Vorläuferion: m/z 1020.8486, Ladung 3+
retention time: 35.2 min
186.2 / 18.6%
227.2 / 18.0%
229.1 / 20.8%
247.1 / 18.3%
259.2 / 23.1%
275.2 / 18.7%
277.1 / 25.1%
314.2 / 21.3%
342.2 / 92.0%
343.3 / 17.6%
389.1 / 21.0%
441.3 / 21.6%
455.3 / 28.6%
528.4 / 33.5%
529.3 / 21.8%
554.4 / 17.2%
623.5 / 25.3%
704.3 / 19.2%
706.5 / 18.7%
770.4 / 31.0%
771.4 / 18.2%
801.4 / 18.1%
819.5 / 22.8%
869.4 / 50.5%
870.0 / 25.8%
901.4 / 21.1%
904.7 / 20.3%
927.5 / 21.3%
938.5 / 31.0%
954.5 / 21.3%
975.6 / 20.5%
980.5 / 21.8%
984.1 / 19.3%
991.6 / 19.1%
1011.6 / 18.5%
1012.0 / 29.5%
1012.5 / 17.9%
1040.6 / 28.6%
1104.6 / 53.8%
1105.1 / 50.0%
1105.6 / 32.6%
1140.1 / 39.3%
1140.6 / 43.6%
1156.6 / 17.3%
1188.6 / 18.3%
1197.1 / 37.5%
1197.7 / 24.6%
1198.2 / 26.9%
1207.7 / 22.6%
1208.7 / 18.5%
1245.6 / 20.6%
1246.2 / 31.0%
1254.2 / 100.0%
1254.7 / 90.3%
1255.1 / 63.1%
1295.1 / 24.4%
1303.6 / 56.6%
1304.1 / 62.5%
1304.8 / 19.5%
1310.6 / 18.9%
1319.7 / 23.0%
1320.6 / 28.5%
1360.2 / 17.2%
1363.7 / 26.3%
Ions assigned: 275.2 is y(2); 259.2 is y(4) 2+; 869.4 is y(14) 2+; 984.1 is y(16) 2+; 1040.6 is y(17) 2+; 1104.6 is y(19) 2+; 1140.1 is y(20) 2+; 1197.1 is y(21) 2+; 1254.2 is y(22) 2+; 1304.1 is y(23) 2+; 1360.2 is y(24) 2+; 229.1 is b(2); 342.2 is b(3); 455.3 is b(4); 554.4 is b(5); 314.2 is a(3)
Putative peptide: IDILVNNAGAINDPIHFHEMQNSEIQK
Confidence: 0.99
Other candidates: none
Mods: none
Theoretical neutral mass: 3059.5135 Da
Matched intensity: 33%
Bond coverage: 12 of 26
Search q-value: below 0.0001
Source protein: Short-chain dehydrogenase/reductase SDR (Nmar_0634, A9A3A1)
Position in protein: 82-108
Order taken from the database: I1-D2, G9-A10, N12-D13, P14-S23, E24-I25, Q26-K27

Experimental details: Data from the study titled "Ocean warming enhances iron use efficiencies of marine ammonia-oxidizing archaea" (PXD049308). Organism of origin: Nitrosopumilus maritimus SCM1. Conditions of this sample: strain: SCM1; material: whole cells; medium: trace metal clean medium with 1 mM ammonia. The peptides result from digestion with trypsin. The experiment used Orbitrap Fusion as its mass spectrometer. Fragment m/z values are accurate only to about 0.5.